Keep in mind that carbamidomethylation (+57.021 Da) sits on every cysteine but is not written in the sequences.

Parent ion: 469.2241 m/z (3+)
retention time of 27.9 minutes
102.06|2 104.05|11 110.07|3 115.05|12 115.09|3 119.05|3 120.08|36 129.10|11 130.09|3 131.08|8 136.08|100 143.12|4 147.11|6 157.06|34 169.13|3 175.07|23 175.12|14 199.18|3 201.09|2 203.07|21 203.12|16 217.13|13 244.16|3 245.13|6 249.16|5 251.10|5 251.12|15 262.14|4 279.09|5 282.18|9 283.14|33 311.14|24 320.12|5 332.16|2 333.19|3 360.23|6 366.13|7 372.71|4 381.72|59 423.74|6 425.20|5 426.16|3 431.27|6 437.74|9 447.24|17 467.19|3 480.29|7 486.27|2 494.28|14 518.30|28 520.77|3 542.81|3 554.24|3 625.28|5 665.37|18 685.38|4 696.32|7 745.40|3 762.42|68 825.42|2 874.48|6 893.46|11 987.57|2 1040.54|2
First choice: SDYFMPFSAGKR
Confidence: 85%
Other contenders: SN[+0.9840]YFMPFSAGKR, 5%
The evidence is split between these peptides.
PTMs: none | Precursor error: +0.6 ppm | Order taken from the database: S1-D2, G10-K11
Interpreted peaks, assuming the first: [(104.05, "imm M"), (120.08, "imm F"), (136.08, "imm Y"), (175.07, "a2"), (175.12, "y1"), (203.07, "b2"), (217.13, "internal PF-CO"), (245.13, "internal PF"), (283.14, "internal YF-CO"), (311.14, "internal YF"), (332.16, "internal PFS"), (333.19, "y6^2+"), (360.23, "y3"), (366.13, "b3"), (372.71, "y7-H2O^2+"), (381.72, "y7^2+"), (431.27, "y4"), (447.24, "y8^2+"), (518.30, "y5"), (520.77, "y9^2+"), (665.37, "y6"), (745.40, "y7-NH3"), (762.42, "y7"), (893.46, "y8"), (1040.54, "y9")]

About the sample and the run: Source organism: Homo sapiens. Proteolysis: trypsin. Fragmented by HCD.